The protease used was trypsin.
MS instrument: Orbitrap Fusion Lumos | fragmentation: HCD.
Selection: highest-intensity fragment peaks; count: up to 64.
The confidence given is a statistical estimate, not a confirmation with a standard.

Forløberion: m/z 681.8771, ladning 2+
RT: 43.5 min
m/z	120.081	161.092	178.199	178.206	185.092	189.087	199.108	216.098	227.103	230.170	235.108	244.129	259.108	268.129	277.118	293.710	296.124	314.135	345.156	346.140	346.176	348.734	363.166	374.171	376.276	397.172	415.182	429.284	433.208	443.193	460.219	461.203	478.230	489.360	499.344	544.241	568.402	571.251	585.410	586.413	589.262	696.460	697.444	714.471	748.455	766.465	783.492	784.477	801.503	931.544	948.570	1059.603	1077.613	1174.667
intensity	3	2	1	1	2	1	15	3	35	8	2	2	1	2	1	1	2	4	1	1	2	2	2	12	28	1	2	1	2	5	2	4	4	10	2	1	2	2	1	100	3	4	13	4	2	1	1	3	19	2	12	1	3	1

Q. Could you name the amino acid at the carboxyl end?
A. Lysine, i.e. K.

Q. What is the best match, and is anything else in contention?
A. TSPEFSQPLK(+229.16) [99%]

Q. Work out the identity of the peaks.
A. y1+ (376.28) | y2+ (489.36) | y3+ (586.41) | y4+ (714.47) | y5+ (801.50) | y6+ (948.57) | y7+ (1077.61) | y8+ (1174.67) | b2+ (189.09) | b4+ (415.18) | y3-H2O+ (568.40) | y4-H2O+ (696.46) | y4-NH3+ (697.44) | y5-H2O+ (783.49) | y5-NH3+ (784.48) | y6-NH3+ (931.54) | y7-H2O+ (1059.60) | b3-H2O+ (268.13) | b4-H2O+ (397.17) | b5-H2O+ (544.24) | a2+ (161.09) | internal-SP (185.09) | internal-PE-CO (199.11) | internal-SQ (216.10) | internal-PE (227.10) | internal-FS (235.11) | internal-EF-H2O (259.11) | internal-EF (277.12) | internal-SPE-H2O (296.12) | internal-SPE (314.14) | internal-FSQ-H2O (345.16) | internal-FSQ (363.17) | internal-PEF (374.17) | internal-FSQP (460.22) | internal-SPEF (461.20) | internal-PEFSQ (589.26) | immonium F (120.08) | cleaved tag (230.17)